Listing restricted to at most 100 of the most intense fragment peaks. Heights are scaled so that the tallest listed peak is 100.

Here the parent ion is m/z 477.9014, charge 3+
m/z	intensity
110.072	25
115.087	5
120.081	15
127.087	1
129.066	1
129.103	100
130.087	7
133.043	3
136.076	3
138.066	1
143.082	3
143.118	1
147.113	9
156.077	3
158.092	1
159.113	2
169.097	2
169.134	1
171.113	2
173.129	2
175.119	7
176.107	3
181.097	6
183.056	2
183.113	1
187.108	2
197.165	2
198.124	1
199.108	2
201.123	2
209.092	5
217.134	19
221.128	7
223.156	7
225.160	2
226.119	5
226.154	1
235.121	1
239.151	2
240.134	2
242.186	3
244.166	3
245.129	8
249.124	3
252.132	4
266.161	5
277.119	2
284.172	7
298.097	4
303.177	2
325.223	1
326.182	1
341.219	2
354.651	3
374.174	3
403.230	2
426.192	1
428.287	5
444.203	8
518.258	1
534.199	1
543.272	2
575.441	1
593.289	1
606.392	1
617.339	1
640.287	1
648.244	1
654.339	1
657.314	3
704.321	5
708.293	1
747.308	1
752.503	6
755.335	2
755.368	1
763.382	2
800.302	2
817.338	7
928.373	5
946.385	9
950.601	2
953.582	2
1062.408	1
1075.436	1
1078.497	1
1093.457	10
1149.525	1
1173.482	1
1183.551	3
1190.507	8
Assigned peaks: 147.11 -> y1 +K; 284.17 -> y2 +H; 444.20 -> y3 +C[+57.0215]; 543.27 -> y4 +V; 657.31 -> y5 +N; 817.34 -> y6 +C[+57.0215]; 946.39 -> y7 +E; 1093.46 -> y8 +F; 1190.51 -> y9 +P; 242.19 -> b2 +LK; 129.10 -> y1-H2O; 130.09 -> y1-NH3; 266.16 -> y2-H2O; 426.19 -> y3-H2O; 640.29 -> y5-NH3; 928.37 -> y7-H2O; 1075.44 -> y8-H2O; 1173.48 -> y9-NH3; 225.16 -> b2-NH3; 374.17 -> int(PFE); 534.20 -> int(PFEC[+57.0215]); 648.24 -> int(PFEC[+57.0215]N); 747.31 -> int(PFEC[+57.0215]NV); 110.07 -> imm H; 120.08 -> imm F; 133.04 -> imm C(cam)
First choice: LKPFEC[+57.0215]NVC[+57.0215]HK 0.99
Mods: carbamidomethylation on C6 and carbamidomethylation on C9 | Calculated monoisotopic mass: 1430.6799 Da | Precursor mass error: +1.7 ppm | Bonds covered: 9 of 10 | Neutral mass: 1430.682 Da

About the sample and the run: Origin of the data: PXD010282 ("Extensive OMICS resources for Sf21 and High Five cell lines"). The study covers Spodoptera frugiperda and Trichoplusia ni. Sample details: strain: Sf21; material: cells; extract: tryptic peptides, high pH reversed-phase prefractionated; method: MaxQuant Andromeda peak list, HCD FTMS. Proteins were proteolysed with trypsin. Processing: isotope clusters collapsed and converted to charge 1; other peaks left as measured.